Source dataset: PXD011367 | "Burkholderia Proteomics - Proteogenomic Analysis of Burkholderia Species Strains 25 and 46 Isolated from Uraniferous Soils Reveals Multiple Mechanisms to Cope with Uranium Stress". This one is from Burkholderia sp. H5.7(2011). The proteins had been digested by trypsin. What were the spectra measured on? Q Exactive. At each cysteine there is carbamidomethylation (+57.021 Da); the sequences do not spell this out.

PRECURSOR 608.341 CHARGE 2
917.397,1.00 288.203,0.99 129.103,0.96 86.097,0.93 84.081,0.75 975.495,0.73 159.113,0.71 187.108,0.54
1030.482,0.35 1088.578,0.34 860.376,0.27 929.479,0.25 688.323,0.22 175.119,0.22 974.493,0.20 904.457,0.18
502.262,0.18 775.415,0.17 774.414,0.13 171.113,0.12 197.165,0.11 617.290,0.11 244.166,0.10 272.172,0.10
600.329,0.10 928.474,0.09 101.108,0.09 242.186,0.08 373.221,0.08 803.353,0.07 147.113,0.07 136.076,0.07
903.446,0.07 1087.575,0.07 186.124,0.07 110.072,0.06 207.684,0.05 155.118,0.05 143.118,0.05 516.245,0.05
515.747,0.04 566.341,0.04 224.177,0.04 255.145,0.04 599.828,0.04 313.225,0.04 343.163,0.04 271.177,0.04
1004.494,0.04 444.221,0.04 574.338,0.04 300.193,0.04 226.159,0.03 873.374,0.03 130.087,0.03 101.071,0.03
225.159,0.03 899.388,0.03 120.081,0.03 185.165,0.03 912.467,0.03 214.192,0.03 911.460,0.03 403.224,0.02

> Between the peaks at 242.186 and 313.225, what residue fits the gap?
A gap of 71.039 fits alanine (A), residue mass 71.037.

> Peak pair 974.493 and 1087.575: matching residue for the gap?
The step is 113.082; leucine or isoleucine (L/I) has residue mass 113.084 and matches it.

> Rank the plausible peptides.
KLAESNGIDIR
Certainty: firm, 99%

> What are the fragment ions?
84.081: imm. K-NH3, 86.097: imm. L/I, 101.108: a1, 175.119: y1, 214.192: a2, 224.177: b2-H2O, 225.159: b2-NH3, 242.186: b2, 271.177: y2-NH3, 288.203: y2, 313.225: b3, 599.828: precursor-NH3 2+, 774.414: y7, 903.446: y8, 928.474: b9, 974.493: y9, 1087.575: y10